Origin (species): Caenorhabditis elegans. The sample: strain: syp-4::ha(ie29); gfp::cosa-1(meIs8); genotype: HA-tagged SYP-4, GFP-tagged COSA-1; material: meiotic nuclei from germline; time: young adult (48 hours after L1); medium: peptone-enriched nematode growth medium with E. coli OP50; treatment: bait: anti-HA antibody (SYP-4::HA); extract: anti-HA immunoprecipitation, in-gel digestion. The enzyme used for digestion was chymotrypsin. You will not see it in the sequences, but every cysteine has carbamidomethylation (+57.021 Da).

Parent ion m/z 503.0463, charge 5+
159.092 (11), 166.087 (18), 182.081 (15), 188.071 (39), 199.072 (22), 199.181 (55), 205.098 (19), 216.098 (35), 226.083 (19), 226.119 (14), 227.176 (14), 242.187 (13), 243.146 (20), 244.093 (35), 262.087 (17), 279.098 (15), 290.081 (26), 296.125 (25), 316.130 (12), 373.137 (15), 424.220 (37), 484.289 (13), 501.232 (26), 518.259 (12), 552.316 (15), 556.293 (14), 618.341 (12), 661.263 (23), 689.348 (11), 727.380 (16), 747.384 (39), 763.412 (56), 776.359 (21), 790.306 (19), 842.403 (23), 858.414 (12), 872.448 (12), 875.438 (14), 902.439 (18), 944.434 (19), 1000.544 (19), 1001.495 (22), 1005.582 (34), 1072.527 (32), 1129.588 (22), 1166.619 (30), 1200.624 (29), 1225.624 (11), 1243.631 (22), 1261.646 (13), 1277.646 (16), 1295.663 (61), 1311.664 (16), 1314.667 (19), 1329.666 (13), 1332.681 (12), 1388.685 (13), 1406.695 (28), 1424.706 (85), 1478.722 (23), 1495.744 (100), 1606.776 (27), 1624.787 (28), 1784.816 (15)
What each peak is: 182.08 (y1 +Y), 296.13 (y2 +N), 424.22 (y3 +K), 552.32 (y4 +K), 1166.62 (y9), 1295.66 (y10 +E), 1424.71 (y11 +E), 1495.74 (y12 +A), 1624.79 (y13 +E), 1784.82 (y14 +C), 227.18 (b2 +LL), 279.10 (y2-NH3), 1277.65 (y10-H2O), 1406.70 (y11-H2O), 1478.72 (y12-NH3), 1606.78 (y13-H2O), 199.18 (a2), 373.14 (NEE internal), 501.23 (KNEE internal)
Rank 1: LLKNEECEAEEERLSEKKNY
Confidence in the match: very strong
Other candidates: n/a
Modifications: only the fixed ones
Chemical formula: C105H171N29O40S
Error: -0.3 ppm
Intensity explained: 41%
Bonds covered: 11 of 19
Measured neutral mass: 2510.195 Da
Order not fixed by the main ion series: K3-E6, E12-E16